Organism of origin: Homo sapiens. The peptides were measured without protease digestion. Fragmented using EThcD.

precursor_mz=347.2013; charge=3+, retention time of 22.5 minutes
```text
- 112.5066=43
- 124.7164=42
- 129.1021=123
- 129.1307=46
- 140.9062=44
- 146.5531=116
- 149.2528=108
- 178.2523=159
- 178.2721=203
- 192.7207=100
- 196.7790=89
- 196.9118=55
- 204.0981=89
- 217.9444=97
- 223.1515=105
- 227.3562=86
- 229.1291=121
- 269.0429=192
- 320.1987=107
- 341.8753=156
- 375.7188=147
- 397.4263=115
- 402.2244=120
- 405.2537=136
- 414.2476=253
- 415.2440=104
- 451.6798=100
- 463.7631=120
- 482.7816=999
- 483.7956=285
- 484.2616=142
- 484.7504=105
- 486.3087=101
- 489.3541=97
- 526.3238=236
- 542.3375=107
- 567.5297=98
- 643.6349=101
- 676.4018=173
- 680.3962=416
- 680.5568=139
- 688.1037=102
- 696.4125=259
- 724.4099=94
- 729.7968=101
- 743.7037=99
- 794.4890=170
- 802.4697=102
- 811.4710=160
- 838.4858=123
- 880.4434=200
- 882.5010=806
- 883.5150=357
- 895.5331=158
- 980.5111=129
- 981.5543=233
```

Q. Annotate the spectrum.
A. 414.2476 = y4, 542.3375 = y5 +K, 320.1987 = y6^2 +P, 696.4125 = y7 +G, 405.2537 = y8^2 +L, 526.3238 = z5, 680.3962 = z7 +GP, 811.4710 = c8, 882.5010 = c9 +A, 229.1291 = y2-NH3, 794.4890 = z8+H, 895.5331 = z9+H

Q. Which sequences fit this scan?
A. ETLGPKPAAR
Confidence in the match: 0.99

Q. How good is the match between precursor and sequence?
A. From the calculated m/z, 347.2013, an error of -0.1 ppm follows.

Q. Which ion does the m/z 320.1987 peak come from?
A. m/z 320.1987 is labelled y6^2, which refers to the last 6 residues (PKPAAR), charge 2+.

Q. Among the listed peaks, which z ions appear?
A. z5 and z7.

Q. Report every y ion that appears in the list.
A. y4, y5, y6, y7 and y8.